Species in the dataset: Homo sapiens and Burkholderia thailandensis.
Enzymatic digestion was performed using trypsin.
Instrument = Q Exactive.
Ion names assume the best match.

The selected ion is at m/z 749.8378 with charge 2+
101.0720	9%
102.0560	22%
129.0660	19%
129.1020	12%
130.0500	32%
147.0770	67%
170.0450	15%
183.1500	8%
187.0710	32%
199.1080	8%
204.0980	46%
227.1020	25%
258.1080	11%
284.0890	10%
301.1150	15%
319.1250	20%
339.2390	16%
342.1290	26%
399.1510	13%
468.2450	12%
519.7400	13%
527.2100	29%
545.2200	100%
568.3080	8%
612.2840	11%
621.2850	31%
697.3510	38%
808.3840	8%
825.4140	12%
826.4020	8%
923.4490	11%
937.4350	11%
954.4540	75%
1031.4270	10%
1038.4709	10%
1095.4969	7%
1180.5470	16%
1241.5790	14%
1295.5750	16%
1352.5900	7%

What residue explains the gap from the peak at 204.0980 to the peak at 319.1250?
The step is 115.0270; aspartate (D) has residue mass 115.0269 and matches it.

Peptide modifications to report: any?
Nope.

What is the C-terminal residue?
Glutamine, symbol Q.

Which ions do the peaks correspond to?
y1 at 147.08 | y2 at 204.10 | y3 at 319.13 | y5 at 545.22 | y9 at 1031.43 | y11²⁺ at 621.29 | b2 at 129.07 | b3 at 258.11 | b5 at 468.25 | b8 at 825.41 | b9 at 954.45 | b11 at 1180.55 | b12 at 1295.58 | b13 at 1352.59 | y1-NH3 at 130.05 | y2-NH3 at 187.07 | y3-H2O at 301.12 | y5-H2O at 527.21 | y11-H2O²⁺ at 612.28 | b8-NH3 at 808.38 | b9-NH3 at 937.44 | a2 at 101.07 | int. EP-CO at 199.11 | int. EP at 227.10 | int. PLK at 339.24 | int. DEP at 342.13 | int. PEDG at 399.15 | int. PLKND at 568.31 | int. PLKNDE at 697.35 | imm. E at 102.06

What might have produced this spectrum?
AGEPLKNDEPEDGQ
Confidence in the match: firm, 99%